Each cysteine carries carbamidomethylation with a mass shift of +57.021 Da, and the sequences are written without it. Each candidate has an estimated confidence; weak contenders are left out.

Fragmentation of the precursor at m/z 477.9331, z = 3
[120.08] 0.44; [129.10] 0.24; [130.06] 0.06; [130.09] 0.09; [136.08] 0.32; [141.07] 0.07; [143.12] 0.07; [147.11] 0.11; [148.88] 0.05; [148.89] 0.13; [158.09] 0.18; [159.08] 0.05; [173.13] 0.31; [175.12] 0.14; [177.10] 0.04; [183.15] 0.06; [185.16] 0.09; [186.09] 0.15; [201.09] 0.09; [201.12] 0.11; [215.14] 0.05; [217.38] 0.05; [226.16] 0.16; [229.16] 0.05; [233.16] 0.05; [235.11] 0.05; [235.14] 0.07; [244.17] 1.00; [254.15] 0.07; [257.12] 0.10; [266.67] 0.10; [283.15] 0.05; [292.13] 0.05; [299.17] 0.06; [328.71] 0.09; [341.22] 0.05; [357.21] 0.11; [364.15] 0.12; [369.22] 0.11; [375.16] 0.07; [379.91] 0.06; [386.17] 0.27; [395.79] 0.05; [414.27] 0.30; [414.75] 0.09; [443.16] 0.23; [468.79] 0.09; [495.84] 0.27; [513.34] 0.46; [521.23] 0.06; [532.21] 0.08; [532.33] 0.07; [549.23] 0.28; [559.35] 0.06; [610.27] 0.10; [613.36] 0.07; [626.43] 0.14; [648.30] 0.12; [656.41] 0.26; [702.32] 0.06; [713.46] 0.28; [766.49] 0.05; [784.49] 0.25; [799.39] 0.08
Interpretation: NAAEYVASLVGIPK - 99%
Mods: none | Formula: C65H106N16O20 | Calculated monoisotopic mass: 1430.7769 Da | Bond coverage: 11 of 13 | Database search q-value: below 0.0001 | Precursor neutral mass: 1430.777 Da
Labelled peaks: [(147.11, "y1+"), (244.17, "y2+"), (414.27, "y4+"), (513.34, "y5+"), (626.43, "y6+"), (713.46, "y7+"), (784.49, "y8+"), (186.09, "b2+"), (257.12, "b3+"), (386.17, "b4+"), (549.23, "b5+"), (648.30, "b6+"), (129.10, "y1-H2O+"), (130.09, "y1-NH3+"), (226.16, "y2-H2O+"), (532.21, "b5-NH3+"), (158.09, "a2+"), (141.07, "internal AS-H2O"), (159.08, "internal AS"), (173.13, "internal SL-CO"), (201.09, "internal AE"), (201.12, "internal SL"), (357.21, "internal SLVG"), (364.15, "internal AEY"), (136.08, "imm Y")]

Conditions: The biological material was derived from Lathyrus oleraceus. Sample conditions: material: chloroplast membrane fraction; extract: sucrose gradient membrane fraction, in-gel tryptic digest. Protease used: trypsin. Which instrument? Orbitrap Eclipse.